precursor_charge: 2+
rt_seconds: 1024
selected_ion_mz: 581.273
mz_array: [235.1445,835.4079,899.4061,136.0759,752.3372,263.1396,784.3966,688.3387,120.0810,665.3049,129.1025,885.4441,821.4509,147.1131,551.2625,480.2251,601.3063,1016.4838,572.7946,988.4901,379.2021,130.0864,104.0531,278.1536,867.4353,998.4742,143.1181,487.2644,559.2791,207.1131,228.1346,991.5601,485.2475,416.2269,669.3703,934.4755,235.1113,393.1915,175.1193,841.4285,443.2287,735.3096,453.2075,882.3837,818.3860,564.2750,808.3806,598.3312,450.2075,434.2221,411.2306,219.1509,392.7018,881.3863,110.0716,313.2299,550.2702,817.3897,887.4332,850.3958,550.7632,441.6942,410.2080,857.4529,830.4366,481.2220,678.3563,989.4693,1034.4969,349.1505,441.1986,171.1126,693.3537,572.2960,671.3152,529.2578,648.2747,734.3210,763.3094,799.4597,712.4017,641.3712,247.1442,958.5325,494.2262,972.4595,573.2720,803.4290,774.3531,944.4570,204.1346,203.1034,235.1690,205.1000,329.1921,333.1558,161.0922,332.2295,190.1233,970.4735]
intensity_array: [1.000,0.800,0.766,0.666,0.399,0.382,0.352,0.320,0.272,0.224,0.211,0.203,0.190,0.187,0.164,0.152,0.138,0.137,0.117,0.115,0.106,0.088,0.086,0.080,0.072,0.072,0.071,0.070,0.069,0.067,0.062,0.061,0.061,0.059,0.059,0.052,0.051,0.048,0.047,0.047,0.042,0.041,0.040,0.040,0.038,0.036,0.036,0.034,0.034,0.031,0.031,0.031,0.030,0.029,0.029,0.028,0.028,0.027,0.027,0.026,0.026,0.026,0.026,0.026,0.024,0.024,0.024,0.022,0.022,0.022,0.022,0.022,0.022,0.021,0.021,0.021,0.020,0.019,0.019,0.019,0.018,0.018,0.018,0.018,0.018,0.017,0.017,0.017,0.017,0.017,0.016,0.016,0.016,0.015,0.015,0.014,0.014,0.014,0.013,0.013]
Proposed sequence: YVFSNASAM(+15.99)R
Reliability: 0.99
Elemental formula: C50H76N14O16S; Calculated mass: 1160.5284 Da; Protein match: Aspartate-semialdehyde dehydrogenase (asd, Q6LXG0); Position in protein: 103-112; Neutral mass: 1160.531 Da; Order not fixed by the main ion series: A8-M9
Annotation:
175.1193 → y1
393.1915 → y3
480.2251 → y4
551.2625 → y5
665.3049 → y6
333.1558 → y6++
752.3372 → y7
899.4061 → y8
450.2075 → y8++
998.4742 → y9
263.1396 → b2
410.2080 → b3
329.1921 → y3-CH4SO
416.2269 → y4-CH4SO
487.2644 → y5-CH4SO
601.3063 → y6-CH4SO
648.2747 → y6-NH3
688.3387 → y7-CH4SO
734.3210 → y7-H2O
735.3096 → y7-NH3
835.4079 → y8-CH4SO
882.3837 → y8-NH3
441.1986 → y8-H2O++
441.6942 → y8-NH3++
934.4755 → y9-CH4SO
235.1445 → a2
219.1509 → int VF-CO
247.1442 → int VF
349.1505 → int FSN
104.0531 → imm(M)
120.0810 → imm(F)
136.0759 → imm(Y)

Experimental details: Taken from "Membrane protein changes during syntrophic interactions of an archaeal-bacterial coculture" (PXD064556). Species in the dataset: Nitratidesulfovibrio vulgaris str. Hildenborough and Methanococcus maripaludis S2. Recorded for this sample: treatment: monoculture; material: whole cells; medium: CCMA medium, anaerobic, 37 °C; time: stationary phase. Protease: trypsin. The fragmentation method was HCD, and the measurements were made on Orbitrap Exploris 480.